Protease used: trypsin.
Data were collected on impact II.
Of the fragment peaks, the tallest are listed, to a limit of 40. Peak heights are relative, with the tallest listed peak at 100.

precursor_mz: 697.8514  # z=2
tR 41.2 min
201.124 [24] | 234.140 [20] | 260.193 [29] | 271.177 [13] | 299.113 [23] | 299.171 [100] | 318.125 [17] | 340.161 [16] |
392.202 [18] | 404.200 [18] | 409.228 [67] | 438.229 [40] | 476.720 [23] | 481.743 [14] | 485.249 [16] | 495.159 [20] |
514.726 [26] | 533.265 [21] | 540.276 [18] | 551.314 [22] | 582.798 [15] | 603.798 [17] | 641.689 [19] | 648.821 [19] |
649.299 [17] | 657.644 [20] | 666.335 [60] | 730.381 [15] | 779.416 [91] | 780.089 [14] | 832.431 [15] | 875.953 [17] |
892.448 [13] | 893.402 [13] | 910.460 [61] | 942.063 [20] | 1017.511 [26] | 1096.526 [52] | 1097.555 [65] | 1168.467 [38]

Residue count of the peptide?
11 amino acid residues.

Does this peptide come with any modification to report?
Negative.

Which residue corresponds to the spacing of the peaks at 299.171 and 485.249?
Measured gap 186.078 versus residue mass 186.079: a match to tryptophan (W).

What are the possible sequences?
VAQWMIQEPHR (confidence 0.99)

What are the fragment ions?
a3+ 271.177
b3+ 299.171
internal WM 318.125
y3-NH3+ 392.202
y3+ 409.228
b4+ 485.249
y9-H2O++ 603.798
y5-NH3+ 649.299
y5+ 666.335
y6+ 779.416
y7-H2O+ 892.448
y7+ 910.460
y8+ 1096.526

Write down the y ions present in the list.
y3, y5, y6, y7 and y8.

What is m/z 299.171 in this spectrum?
m/z 299.171 is labelled b3+, which refers to the first 3 residues (VAQ), charge 1+.

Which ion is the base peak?
The ion b3+ accounts for m/z 299.171: the first 3 residues (VAQ), charge 1+.